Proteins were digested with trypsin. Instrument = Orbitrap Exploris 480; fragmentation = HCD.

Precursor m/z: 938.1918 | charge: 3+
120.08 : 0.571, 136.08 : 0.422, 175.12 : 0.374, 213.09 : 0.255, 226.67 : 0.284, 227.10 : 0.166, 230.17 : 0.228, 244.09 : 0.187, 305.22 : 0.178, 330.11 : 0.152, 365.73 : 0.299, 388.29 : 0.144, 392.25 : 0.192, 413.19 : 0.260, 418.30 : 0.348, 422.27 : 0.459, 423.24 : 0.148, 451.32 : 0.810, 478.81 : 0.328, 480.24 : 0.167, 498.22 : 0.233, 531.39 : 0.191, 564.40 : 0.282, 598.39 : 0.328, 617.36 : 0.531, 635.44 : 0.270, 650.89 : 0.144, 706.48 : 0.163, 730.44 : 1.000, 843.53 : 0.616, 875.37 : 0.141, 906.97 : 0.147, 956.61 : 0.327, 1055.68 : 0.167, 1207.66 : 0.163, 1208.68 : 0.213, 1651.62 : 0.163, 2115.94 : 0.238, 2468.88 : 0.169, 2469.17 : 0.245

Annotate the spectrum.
{"451.32": "y1 +K[TMTpro]", "564.40": "y2 +I", "635.44": "y3 +A", "706.48": "y4 +A", "1207.66": "y9", "392.25": "b1 +[TMTpro]-S", "617.36": "b3 +PQ", "730.44": "b4 +L", "843.53": "b5 +I", "956.61": "b6 +L", "1055.68": "b7 +V", "227.10": "int. PE", "330.11": "int. PEC", "120.08": "immonium F", "305.22": "cleaved tag", "1208.68": "y9 iso1"}

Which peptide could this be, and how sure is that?
[TMTpro]-SPQLILVNMASFPECTAAAIK[TMTpro]
Confidence: very high

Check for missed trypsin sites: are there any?
None were missed.

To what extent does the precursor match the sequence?
The expected m/z is 938.1914, making the error +0.4 ppm.

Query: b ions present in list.
b1, b3, b4, b5, b6 and b7.